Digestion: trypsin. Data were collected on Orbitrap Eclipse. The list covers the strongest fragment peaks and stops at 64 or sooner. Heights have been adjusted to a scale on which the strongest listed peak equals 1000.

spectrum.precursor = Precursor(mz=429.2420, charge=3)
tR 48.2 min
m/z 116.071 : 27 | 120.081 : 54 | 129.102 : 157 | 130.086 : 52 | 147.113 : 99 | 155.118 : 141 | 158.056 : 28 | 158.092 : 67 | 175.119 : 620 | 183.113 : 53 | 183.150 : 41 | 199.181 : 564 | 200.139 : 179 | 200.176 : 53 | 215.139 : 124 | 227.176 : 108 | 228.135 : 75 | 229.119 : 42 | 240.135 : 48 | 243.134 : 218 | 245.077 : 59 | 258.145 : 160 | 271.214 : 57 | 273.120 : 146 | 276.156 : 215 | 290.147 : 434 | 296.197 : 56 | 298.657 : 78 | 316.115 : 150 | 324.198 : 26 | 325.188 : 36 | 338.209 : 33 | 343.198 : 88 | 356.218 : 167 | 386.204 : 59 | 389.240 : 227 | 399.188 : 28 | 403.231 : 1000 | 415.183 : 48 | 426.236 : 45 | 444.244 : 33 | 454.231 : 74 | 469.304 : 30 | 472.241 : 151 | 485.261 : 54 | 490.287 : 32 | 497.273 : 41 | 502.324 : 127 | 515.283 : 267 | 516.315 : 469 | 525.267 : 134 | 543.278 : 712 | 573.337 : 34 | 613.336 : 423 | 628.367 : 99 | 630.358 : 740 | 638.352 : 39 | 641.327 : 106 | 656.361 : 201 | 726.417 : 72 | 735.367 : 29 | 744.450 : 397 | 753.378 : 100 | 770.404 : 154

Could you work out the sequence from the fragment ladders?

Converting the precursor at m/z 429.2420 (3+) to neutral mass gives 1284.704 Da.

Here is the y series, read from the C-terminus and starting from water plus a proton (19.018):
y1 175.119: +156.101 = R
y2 290.147: +115.028 = D
y3 403.231: +113.084 = L/I
y4 516.315: +113.084 = L/I
y5 630.358: +114.043 = N
Subtracting the last y ion from MH+: 655.35 = a gap that this step does not resolve

Reading the b ions from the N-terminus, with a proton (1.007) as the start:
b? 343.198: +342.191 = maybe R + W; order not shown
b? 472.241: +129.043 = E
b? 543.278: +71.037 = A
b? 656.361: +113.083 = L/I
b? 770.404: +114.043 = N

From these steps alone: <gap 342.191>EALNLLDR. Mass does not tell L from I, so L stands for either.

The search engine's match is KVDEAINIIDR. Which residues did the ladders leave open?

342.191 = KVD (calculated 342.190)
Peptide mass: 1284.704 Da (calculated).

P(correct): 99%
Peak annotations:
158.092  y1-NH3
175.119  y1
199.181  int(II-CO)
200.139  int(IN-CO)
200.176  a2
227.176  int(II)
228.135  int(IN)
229.119  int(ID)
245.077  int(DE)
273.120  y2-NH3
290.147  y2
316.115  int(DEA)
325.188  b3-H2O
343.198  b3
386.204  y3-NH3
403.231  y3
415.183  int(VDEA)
444.244  a4
454.231  b4-H2O
472.241  b4
515.283  a5
516.315  y4
525.267  b5-H2O
543.278  b5
613.336  y5-NH3
628.367  a6
630.358  y5
638.352  b6-H2O
656.361  b6
726.417  y6-NH3
753.378  b7-NH3
770.404  b7